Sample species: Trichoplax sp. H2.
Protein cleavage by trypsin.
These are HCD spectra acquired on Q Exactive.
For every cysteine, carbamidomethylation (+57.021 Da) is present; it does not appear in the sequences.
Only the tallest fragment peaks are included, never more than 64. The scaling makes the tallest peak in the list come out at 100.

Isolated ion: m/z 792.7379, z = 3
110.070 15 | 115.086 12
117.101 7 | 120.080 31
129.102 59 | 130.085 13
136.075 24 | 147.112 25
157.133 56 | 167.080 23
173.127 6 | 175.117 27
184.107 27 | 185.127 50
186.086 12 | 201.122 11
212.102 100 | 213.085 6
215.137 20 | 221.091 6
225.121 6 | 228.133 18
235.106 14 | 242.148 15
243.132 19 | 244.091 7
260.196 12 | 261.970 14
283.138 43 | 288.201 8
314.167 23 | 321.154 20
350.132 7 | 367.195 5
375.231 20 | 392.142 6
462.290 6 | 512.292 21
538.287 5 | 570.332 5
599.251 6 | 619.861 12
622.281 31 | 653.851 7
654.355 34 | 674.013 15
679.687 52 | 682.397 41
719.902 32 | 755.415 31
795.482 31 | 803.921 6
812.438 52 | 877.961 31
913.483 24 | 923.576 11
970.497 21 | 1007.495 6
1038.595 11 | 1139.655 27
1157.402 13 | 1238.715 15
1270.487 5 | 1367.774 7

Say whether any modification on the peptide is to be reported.
Yes, list cyclisation to pyroglutamate on the N-terminus.

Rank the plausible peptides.
- [Gln->pyro-Glu]-QDLPNAMNAAEVTDKLGLHSLR, 98%

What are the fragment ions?
110.070 imm H, 175.117 y1, 283.138 PNA internal, 288.201 y2, 375.231 y3, 462.290 y8²⁺, 512.292 y4, 570.332 y10²⁺, 619.861 y11²⁺, 622.281 b6, 679.687 y19³⁺, 682.397 y6, 719.902 y13²⁺, 755.415 y14²⁺, 795.482 y7, 803.921 y15-NH3²⁺, 812.438 y15²⁺, 877.961 y16²⁺, 913.483 y17²⁺, 923.576 y8, 970.497 y18²⁺, 1038.595 y9, 1139.655 y10, 1238.715 y11, 1367.774 y12